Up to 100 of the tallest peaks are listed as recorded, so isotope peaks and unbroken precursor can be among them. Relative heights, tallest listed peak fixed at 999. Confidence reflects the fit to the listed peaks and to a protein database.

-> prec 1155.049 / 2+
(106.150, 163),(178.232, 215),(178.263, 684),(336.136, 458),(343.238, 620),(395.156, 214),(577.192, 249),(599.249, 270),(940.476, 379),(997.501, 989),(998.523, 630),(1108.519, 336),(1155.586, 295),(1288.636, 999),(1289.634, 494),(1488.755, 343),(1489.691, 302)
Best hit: MFGLENESIYQGPEGWQPVK (90%)
Chemical formula: C105H153N25O32S; Theoretical neutral mass: 2308.0834 Da; Explained intensity: 56%; Backbone bonds with an ion: 6 of 19; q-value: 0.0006; Observed mass: 2308.083 Da
Explained peaks: 343.238 [y3]; 940.476 [y8]; 997.501 [y9]; 1288.636 [y11]; 1488.755 [y13]; 336.136 [b3]; 1289.634 [y11 M+1]

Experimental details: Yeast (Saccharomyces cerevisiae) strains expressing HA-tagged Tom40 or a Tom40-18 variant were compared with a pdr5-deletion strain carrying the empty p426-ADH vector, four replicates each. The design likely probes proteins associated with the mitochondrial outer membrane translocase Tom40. Recorded for this sample: organism: Saccharomyces cerevisiae. Digestion: trypsin. Note that fragmentation was by HCD.